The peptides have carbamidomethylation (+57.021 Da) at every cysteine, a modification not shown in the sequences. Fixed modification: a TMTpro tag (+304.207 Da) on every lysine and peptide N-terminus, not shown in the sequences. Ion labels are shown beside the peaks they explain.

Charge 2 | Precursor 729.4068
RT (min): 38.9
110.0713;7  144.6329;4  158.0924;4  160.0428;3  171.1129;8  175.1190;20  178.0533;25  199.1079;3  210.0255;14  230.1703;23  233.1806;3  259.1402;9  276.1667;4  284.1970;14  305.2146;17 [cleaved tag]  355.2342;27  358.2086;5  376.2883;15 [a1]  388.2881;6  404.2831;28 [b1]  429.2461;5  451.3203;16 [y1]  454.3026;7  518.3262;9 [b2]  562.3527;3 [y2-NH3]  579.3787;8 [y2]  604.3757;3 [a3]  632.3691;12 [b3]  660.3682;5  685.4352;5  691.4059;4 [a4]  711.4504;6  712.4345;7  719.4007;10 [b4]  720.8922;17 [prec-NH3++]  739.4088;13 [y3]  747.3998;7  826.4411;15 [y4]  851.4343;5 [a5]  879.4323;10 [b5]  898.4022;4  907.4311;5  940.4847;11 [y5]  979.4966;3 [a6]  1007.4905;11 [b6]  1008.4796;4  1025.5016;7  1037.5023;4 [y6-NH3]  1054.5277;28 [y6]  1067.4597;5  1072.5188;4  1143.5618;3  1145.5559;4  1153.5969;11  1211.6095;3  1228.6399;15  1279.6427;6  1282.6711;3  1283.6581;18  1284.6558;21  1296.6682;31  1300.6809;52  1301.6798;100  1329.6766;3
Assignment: VNNSCQK
P(correct): 0.99
Modifications: only the fixed ones | Monoisotopic mass: 1456.7953 Da | Mass error: +2.5 ppm | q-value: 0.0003 | Order taken from the database: none

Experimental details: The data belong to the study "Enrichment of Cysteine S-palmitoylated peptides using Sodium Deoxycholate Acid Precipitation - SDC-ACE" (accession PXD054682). Species listed for the study: Acyrthosiphon pisum and Mus musculus. Peptides were produced with trypsin as the protease. These are HCD spectra.